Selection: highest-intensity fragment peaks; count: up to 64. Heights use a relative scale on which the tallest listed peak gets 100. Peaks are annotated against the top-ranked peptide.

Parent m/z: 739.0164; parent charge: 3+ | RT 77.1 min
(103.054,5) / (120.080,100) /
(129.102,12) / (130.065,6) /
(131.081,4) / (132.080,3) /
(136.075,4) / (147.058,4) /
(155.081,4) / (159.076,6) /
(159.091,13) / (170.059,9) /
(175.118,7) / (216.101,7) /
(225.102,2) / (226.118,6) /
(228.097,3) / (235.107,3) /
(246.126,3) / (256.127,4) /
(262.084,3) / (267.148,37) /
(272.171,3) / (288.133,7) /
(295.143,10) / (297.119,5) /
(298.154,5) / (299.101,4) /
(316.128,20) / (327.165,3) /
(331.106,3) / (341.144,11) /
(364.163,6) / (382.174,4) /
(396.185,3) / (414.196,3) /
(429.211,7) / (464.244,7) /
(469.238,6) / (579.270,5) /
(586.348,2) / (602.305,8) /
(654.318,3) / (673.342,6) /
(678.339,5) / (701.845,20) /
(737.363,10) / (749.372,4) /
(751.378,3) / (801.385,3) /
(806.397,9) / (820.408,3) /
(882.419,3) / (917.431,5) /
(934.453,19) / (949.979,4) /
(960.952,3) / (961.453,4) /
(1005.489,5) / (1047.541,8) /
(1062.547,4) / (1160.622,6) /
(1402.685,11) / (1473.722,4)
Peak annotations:
  175.118 y1+ +R
  602.305 y5+
  749.372 y6+ +F
  934.453 y8+ +GQ
  1062.547 y9+ +K
  1402.685 y13+
  701.845 y13++
  751.378 y14++ +V
  917.431 y17++ +ASC(pam)
  960.952 y18++ +S
  295.143 b2+ +FF
  382.174 b3+ +S
  364.163 b3-H2O+
  267.148 a2+
  131.081 internal-SA-CO
  155.081 internal-PG
  159.076 internal-SA
  226.118 internal-PGA
  235.107 internal-FS
  262.084 internal-SC(pam)
  341.144 internal-PGAD
  469.238 internal-PGADK
  120.080 imm(F)
  961.453 y18++ iso1
Sequences that fit:
1. FFSASC(pam)VPGADKGQFPNLCR (0.35)
2. other (0.65)

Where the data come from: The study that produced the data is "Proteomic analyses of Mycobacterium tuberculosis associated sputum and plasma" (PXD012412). Species listed for the study: Mycobacterium tuberculosis and Homo sapiens. Proteomic survey of sputum and blood plasma from people with active tuberculosis, latent tuberculosis and healthy individuals, aiming to find biomarkers that distinguish infection outcomes. Digestion enzyme: trypsin. Acquired on Q Exactive with HCD.